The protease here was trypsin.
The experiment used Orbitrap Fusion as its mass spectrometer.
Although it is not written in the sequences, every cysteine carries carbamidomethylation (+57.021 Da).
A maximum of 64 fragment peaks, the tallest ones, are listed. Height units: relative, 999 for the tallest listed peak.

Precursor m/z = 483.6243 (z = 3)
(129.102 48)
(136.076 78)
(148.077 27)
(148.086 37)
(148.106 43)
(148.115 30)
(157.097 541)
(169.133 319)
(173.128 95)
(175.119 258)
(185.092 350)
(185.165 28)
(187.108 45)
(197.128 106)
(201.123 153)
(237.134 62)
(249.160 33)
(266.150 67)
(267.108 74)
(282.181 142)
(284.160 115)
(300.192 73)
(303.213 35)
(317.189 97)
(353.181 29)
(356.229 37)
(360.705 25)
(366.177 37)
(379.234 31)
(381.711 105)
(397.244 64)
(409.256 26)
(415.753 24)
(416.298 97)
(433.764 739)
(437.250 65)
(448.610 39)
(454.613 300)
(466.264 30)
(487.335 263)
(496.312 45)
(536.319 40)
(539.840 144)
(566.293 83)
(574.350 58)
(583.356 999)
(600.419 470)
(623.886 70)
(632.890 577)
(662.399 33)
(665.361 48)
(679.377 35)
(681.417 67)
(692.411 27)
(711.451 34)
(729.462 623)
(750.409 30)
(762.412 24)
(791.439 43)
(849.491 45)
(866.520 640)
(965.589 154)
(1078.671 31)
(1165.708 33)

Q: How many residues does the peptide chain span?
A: Residue count: 13.

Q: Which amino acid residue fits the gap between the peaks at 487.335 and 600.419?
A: Observed difference: 113.084. Matching residue: leucine or isoleucine (L/I). Residue mass: 113.084.

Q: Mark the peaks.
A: 175.12: y1+, 303.21: y2+, 416.30: y3+, 487.34: y4+, 600.42: y5+, 729.46: y6+, 866.52: y7+, 433.76: y7++, 965.59: y8+, 1078.67: y9+, 539.84: y9++, 1165.71: y10+, 632.89: y11++, 681.42: y12++, 454.61: y12+++, 185.09: b2+, 284.16: b3+, 360.71: b7++, 711.45: y6-H2O+, 356.23: y6-H2O++, 849.49: y7-NH3+, 574.35: y10-H2O++, 623.89: y11-H2O++, 266.15: b3-H2O+, 353.18: b4-H2O+, 466.26: b5-H2O+, 157.10: a2+, 169.13: int. PV-CO, 173.13: int. SL-CO, 187.11: int. VS, 197.13: int. PV, 201.12: int. SL, 237.13: int. VH, 267.11: int. HE, 282.18: int. VSL-H2O, 300.19: int. VSL, 366.18: int. VHE, 397.24: int. PVSL, 437.25: int. SLVH, 496.31: int. PVSLV

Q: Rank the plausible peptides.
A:
1. SPVSLVHELALKR - 99%